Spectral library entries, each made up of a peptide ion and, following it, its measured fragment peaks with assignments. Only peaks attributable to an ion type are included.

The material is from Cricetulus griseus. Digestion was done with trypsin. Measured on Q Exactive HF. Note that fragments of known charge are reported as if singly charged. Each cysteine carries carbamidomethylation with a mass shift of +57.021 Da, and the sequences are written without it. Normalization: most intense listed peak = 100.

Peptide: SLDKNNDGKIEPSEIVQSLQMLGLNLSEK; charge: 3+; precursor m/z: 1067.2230
147.113 12 y1
167.082 12 int. PS-H2O
173.129 28 a2
185.092 12 int. PS
201.123 19 b2
216.098 10 int. QS
217.083 15 int. SE
228.135 16 int. VQ
242.150 13 int. LQ
244.130 12 int. DK
285.157 10 int. GLN
296.125 26 int. EPS-H2O
314.134 30 int. EPS
363.187 37 y3
427.221 40 b4-NH3
476.271 17 y4
526.284 17 int. PSEIV
558.289 12 b5
590.314 51 y5
703.399 28 y6
760.422 100 y7
764.376 21 b14 2+
787.362 25 b7
820.906 12 b15 2+
873.511 70 y8
934.473 13 b17 2+
969.494 15 b18-NH3 2+
972.467 18 b9
1004.545 69 y9
1085.543 29 b10
1115.578 53 y10-NH3
1132.602 25 y10
1197.575 31 b11-NH3
1214.594 61 b11
1245.695 20 y11
1332.712 82 y12
1443.751 29 y13-NH3
1460.765 36 y13
1559.835 38 y14
1622.806 14 b15-H2O
1640.782 11 b15
How sure: 99%

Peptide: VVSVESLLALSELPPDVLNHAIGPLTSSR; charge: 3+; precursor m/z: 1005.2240
159.113 2 int. VS-CO
171.149 2 a2
173.128 2 int. SL-CO
175.119 3 y1
183.149 3 int. LP-CO
187.107 2 int. VS
201.123 4 int. SL
211.144 3 int. LP
213.086 2 int. PD
217.081 2 int. ES
229.117 2 int. VE
268.165 4 b3-H2O
310.138 4 int. PPD
312.155 5 int. PDV
330.165 2 int. ESL
367.235 3 b4-H2O
409.207 4 int. PPDV
496.273 2 b5-H2O
522.292 3 int. PPDVL
660.371 4 y6
696.390 2 b7-H2O
717.389 16 y7
828.450 3 y16-H2O 2+
830.474 9 y8
901.513 9 y9
1038.571 8 y10
1152.615 8 y11
1265.692 7 y12
1364.756 3 y26 2+
1364.768 4 y13
1479.782 3 y14
1576.841 16 y15
1656.875 10 y16-NH3
1673.895 100 y16
1786.989 6 y17
2003.047 4 y19
How sure: 99%